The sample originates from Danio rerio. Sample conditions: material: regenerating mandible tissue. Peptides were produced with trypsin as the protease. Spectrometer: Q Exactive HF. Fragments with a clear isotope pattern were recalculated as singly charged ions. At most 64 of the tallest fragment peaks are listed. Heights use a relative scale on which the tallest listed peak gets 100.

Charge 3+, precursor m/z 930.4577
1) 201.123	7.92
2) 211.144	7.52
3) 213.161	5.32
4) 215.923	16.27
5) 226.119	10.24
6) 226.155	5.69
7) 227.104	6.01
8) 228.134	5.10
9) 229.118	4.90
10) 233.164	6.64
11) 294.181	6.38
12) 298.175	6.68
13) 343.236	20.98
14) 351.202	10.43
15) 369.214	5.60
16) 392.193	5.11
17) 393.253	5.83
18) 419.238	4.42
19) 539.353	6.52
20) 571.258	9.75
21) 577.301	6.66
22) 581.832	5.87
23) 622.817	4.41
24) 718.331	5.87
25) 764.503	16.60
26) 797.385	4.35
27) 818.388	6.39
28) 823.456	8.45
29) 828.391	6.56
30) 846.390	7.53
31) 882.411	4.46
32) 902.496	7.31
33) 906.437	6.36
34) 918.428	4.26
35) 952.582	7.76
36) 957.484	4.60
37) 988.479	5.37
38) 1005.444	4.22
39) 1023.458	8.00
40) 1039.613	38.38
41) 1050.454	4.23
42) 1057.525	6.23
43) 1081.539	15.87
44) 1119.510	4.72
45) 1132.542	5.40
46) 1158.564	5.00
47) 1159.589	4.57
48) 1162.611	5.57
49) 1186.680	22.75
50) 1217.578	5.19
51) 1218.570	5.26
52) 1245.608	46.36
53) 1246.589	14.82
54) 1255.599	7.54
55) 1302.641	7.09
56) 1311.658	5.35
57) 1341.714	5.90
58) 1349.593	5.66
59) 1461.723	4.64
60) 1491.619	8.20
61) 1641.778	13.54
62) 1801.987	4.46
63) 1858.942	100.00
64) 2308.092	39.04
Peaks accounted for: y3 = 343.236, y5 = 539.353, y7 = 764.503, y9 = 952.582, y10 = 1039.613, y11 = 1186.680, y20 = 2308.092, b4 = 369.214, y17-NH3++ = 957.484, y22-H2O++ = 1245.608, y23-NH3++ = 1302.641, b4-H2O = 351.202, int PVP = 294.181, int PLS = 298.175, int PVPV = 393.253
Peptide matches:
- APLSIFDDEEEEDLFSSTPKPVPVK (good)
Modified residues: none; Chemical formula: C126H193N27O44; Calculated monoisotopic mass: 2788.3695 Da; Error: -6.5 ppm; Bonds covered: 8 of 24; Protein match: WASH complex subunit 2 isoform X6 (washc2c, A0A8M9PU38); Residues: 619-643; Measured neutral mass: 2788.351 Da; Order not shown by the fragments: A1-S4, F6-L14, S17-T18, P19-K20, P21-V22, P23-K25